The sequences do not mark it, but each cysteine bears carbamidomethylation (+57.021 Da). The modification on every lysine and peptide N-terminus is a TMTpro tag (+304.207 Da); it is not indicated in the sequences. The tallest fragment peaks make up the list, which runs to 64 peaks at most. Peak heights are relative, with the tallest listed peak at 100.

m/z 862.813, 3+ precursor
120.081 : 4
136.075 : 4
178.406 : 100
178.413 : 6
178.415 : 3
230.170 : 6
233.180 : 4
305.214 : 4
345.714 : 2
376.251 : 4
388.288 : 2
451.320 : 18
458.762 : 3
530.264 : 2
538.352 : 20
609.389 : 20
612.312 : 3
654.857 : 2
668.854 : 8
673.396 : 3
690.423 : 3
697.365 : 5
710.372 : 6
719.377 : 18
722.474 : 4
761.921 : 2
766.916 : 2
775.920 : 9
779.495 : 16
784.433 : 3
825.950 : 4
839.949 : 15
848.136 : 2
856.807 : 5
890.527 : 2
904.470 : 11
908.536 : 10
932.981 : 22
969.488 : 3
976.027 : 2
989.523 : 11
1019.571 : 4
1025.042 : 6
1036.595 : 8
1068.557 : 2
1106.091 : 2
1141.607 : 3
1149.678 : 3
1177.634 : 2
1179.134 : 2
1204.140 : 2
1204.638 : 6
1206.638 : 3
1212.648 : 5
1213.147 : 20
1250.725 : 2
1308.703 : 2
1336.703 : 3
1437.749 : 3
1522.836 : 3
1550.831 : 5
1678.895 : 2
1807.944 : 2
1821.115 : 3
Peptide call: ATGRPECFLTIQEGLASK (high)
Calculated monoisotopic mass: 2585.4133 Da; Intensity explained: 58%; Backbone bonds with an ion: 13 of 17; Protein match: U3 small nucleolar ribonucleoprotein protein MPP10 (MPHOSPH10, O00566); Residues: 21-38; Precursor neutral mass: 2585.417 Da; Order not fixed by the main ion series: T2-R4, P5-E6, C7-F8
Peak identities:
120.081 : 4 (imm F)
136.075 : 4 (?)
178.406 : 100 (?)
178.413 : 6 (?)
178.415 : 3 (?)
230.170 : 6 (?)
233.180 : 4 (?)
305.214 : 4 (cleaved tag)
345.714 : 2 (b(4)++)
376.251 : 4 (b(1))
388.288 : 2 (?)
451.320 : 18 (y(1))
458.762 : 3 (b(6)++)
530.264 : 2 (b(7)-NH3++)
538.352 : 20 (y(2))
609.389 : 20 (y(3))
612.312 : 3 (b(8)++)
654.857 : 2 (?)
668.854 : 8 (b(9)++)
673.396 : 3 (b(4)-NH3)
690.423 : 3 (b(4))
697.365 : 5 (?)
710.372 : 6 (b(10)-H2O++)
719.377 : 18 (b(10)++)
722.474 : 4 (y(4))
761.921 : 2 (?)
766.916 : 2 (b(11)-H2O++)
775.920 : 9 (b(11)++)
779.495 : 16 (y(5))
784.433 : 3 (?)
825.950 : 4 (?)
839.949 : 15 (b(12)++)
848.136 : 2 (?)
856.807 : 5 (precursor-H2O+++)
890.527 : 2 (y(6)-H2O)
904.470 : 11 (b(13)++)
908.536 : 10 (y(6))
932.981 : 22 (b(14)++)
969.488 : 3 (?)
976.027 : 2 (?)
989.523 : 11 (b(15)++)
1019.571 : 4 (y(7)-NH3)
1025.042 : 6 (b(16)++)
1036.595 : 8 (y(7))
1068.557 : 2 (b(17)++)
1106.091 : 2 (y(17)++)
1141.607 : 3 (?)
1149.678 : 3 (y(8))
1177.634 : 2 (?)
1179.134 : 2 (?)
1204.140 : 2 (?)
1204.638 : 6 (?)
1206.638 : 3 (?)
1212.648 : 5 (?)
1213.147 : 20 (?)
1250.725 : 2 (y(9))
1308.703 : 2 (a(9))
1336.703 : 3 (b(9))
1437.749 : 3 (b(10))
1522.836 : 3 (a(11))
1550.831 : 5 (b(11))
1678.895 : 2 (b(12))
1807.944 : 2 (b(13))
1821.115 : 3 (?)

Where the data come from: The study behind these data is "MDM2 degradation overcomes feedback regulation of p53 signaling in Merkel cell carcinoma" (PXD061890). Sample from Homo sapiens. The protein sample was treated with trypsin for digestion. The peptide ions were fragmented by HCD; the mass spectrometer was Orbitrap Fusion Lumos.